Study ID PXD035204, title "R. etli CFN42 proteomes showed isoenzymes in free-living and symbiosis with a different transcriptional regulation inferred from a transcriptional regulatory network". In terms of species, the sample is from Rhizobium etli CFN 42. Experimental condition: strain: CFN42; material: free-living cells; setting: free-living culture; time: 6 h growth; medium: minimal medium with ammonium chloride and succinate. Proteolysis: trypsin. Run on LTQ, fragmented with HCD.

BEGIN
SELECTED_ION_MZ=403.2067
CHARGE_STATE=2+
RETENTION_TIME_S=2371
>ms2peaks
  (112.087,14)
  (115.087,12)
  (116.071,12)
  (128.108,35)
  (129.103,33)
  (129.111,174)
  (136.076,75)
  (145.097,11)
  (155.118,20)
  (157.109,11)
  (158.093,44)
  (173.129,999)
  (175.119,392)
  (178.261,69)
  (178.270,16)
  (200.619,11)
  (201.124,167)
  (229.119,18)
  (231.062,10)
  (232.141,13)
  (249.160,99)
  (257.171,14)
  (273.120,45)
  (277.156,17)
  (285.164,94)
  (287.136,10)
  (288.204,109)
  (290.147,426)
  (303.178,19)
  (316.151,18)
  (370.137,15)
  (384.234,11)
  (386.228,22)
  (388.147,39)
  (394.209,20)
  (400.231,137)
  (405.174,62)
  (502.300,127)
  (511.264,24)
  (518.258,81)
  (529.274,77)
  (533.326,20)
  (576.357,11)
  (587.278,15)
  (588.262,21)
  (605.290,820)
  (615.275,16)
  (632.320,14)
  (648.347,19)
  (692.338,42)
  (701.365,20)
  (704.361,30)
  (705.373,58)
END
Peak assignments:
ion	m/z
y1	175.119
y2	290.147
y3	405.174
y4	518.258
y5	605.290
y6	704.361
b2	201.124
y1-18	157.109
y1-17	158.093
y2-17	273.120
y3-17	388.147
y5-18	587.278
y5-17	588.262
a2	173.129
LD internal	229.119
DD internal	231.062
SLD internal	316.151
immonium R-17	112.087
Matches:
1) TVSLDDR, very strong, 99%
Calculated monoisotopic mass: 804.3977 Da | Error: +1.4 ppm | Intensity explained: 68% | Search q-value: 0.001 | Source protein: Phosphonate metabolism protein (phnM1, Q2KDV6) | Taxon: Rhizobium etli | Observed mass: 804.399 Da | Residues the ladder does not order: none
Probable second peptide in the scan: LYEPAGR (2+), giving y2 232.141, b2 277.156, y3 303.178, y4 400.231, y5 529.274, y6 692.338